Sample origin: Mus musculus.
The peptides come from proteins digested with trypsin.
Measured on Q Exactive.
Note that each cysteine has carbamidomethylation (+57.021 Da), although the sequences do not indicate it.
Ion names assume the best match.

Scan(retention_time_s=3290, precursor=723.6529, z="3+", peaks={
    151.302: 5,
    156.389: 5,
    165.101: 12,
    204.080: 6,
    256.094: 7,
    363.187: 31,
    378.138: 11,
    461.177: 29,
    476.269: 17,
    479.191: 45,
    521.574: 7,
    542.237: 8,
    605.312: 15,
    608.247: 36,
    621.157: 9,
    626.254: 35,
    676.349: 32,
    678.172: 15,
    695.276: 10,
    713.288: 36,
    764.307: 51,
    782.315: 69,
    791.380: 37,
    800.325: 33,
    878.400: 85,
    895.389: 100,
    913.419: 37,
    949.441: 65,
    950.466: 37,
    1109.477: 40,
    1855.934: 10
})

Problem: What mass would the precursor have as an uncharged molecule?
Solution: 2167.937 Da, the result of (m/z minus 1.00728) times 3.

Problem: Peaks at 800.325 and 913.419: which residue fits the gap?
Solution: The gap comes to 113.094. The residue that fits is leucine or isoleucine (L/I), residue mass 113.084.

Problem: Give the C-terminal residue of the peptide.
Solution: Lysine, symbol K.

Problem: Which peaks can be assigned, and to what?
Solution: [(895.39, "b8-H2O+"), (878.40, "y8+"), (782.32, "b7-H2O+"), (949.44, "y9+"), (479.19, "b4+"), (1109.48, "y10+"), (791.38, "y7+"), (913.42, "b8+"), (713.29, "b6+"), (608.25, "b5-H2O+"), (626.25, "b5+"), (800.33, "b7+"), (676.35, "y6+"), (363.19, "y3+"), (461.18, "b4-H2O+"), (476.27, "y4+"), (605.31, "y5+"), (378.14, "b3+"), (695.28, "b6-H2O+")]

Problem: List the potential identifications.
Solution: (pyro)-QEHTFSSLFCASDAEISEK, probability 99%

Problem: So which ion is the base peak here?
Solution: The ion observed at m/z 895.389 is b8-H2O+. It represents the first 8 residues (QEHTFSSL), charge 1+ after loss of water.

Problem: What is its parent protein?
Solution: Murinoglobulin-1 (Mug1, P28665), residues 914 to 932.